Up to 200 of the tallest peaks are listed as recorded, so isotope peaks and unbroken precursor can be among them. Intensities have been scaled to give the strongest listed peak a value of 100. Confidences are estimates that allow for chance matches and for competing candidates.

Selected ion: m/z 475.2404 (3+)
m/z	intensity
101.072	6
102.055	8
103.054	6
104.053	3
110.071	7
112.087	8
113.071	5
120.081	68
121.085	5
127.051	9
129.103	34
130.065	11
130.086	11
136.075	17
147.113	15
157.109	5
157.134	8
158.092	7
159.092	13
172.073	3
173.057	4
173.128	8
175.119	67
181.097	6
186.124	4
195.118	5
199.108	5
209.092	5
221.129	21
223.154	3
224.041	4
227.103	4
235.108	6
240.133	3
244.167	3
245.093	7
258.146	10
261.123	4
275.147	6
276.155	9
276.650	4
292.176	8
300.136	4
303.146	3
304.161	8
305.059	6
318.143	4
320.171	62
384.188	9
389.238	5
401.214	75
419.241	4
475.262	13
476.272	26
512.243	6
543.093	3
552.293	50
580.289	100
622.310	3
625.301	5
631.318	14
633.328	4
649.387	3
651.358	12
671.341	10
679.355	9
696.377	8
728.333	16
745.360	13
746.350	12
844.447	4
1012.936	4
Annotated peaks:
y1 +R	175.119
y2 +E	304.161
y3 +P	401.214
y5 +FT[-18.0106]	631.318
y6 +N	745.360
b2 +RY	320.171
b4 +PY	580.289
b5 +V	679.355
b10^2	625.301
y1-H2O	157.109
y1-NH3	158.092
y3-NH3	384.188
y6-NH3	728.333
b2-NH3	303.146
a2	292.176
a4	552.293
a5	651.358
internal T[-18.0106]P	181.097
internal PE-CO	199.108
internal PE-H2O	209.092
internal PE	227.103
internal YP	261.123
E immonium	102.055
R-NH3 immonium	112.087
F immonium	120.081
Y immonium	136.075
F immonium iso1	121.085
Likeliest peptide: RYPYVNFT[-18.0106]PER, 0.90
PTMs: dehydration on T8
Elemental formula: C67H94N18O17
Error: -3.6 ppm
Bond coverage: 7 of 10
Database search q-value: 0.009

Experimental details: The sample was taken from Bacillus subtilis subsp. subtilis str. 168. Experimental condition: strain: 168. Enzyme: trypsin. The measurements were made on Q Exactive.